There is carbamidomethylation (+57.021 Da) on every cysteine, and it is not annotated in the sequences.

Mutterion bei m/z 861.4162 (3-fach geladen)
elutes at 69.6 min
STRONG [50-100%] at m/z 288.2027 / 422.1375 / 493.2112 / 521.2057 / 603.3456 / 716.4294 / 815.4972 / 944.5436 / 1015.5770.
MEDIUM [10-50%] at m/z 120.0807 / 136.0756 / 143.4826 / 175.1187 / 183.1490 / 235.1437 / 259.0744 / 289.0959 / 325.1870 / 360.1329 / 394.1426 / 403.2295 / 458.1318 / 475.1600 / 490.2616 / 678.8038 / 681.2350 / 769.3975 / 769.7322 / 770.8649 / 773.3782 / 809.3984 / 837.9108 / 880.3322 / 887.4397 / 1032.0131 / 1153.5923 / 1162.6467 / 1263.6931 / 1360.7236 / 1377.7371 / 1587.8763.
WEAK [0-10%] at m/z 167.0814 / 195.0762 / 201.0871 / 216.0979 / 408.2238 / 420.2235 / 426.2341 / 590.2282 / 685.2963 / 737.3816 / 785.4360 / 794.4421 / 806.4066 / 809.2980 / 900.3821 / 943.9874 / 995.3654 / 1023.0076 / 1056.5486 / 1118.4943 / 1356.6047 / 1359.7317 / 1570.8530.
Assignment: (pyro)-QM(ox)YVCQADPINTFAEVLISDLR
ID confidence: very high
Other possibilities: -
Mods: cyclisation to pyroglutamate on the N-terminus and oxidation on M2 | Mass error: +2.9 ppm | Cleavages seen: 19 of 21 | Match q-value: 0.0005 | Source protein: Condensin complex subunit capg-1 (capg-1, G5EFJ4) | Residues: 444-465 | Measured neutral mass: 2581.227 Da
Explained peaks: imm F (120.08), imm Y (136.08), y1 (175.12), b2-CH4SO (195.08), int. AE (201.09), int. NT (216.10), b2 (259.07), y2 (288.20), int. CQ (289.10), int. PIN (325.19), int. CQA (360.13), a3 (394.14), y3 (403.23), b3 (422.14), int. PINT (426.23), int. CQAD (475.16), y4 (490.26), a4 (493.21), b4 (521.21), y5 (603.35), b5 (681.24), y6 (716.43), y14-H2O++ (785.44), y14++ (794.44), b6 (809.30), y7 (815.50), b7 (880.33), y8 (944.54), b8 (995.37), y9 (1015.58), y18-NH3++ (1023.01), y10 (1162.65), y11 (1263.69), y12-H2O (1359.73), y12-H2O 13C (1360.72), y12 (1377.74), y14-NH3 (1570.85), y14 (1587.88)

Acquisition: This one is from Caenorhabditis elegans. The sample: treatment: BS3 cross-linking; dose: 0.5 mM BS3; extract: in-gel trypsin digest of cross-linked bands. Proteolytic enzyme: trypsin. The measurements were made on Orbitrap Ascend.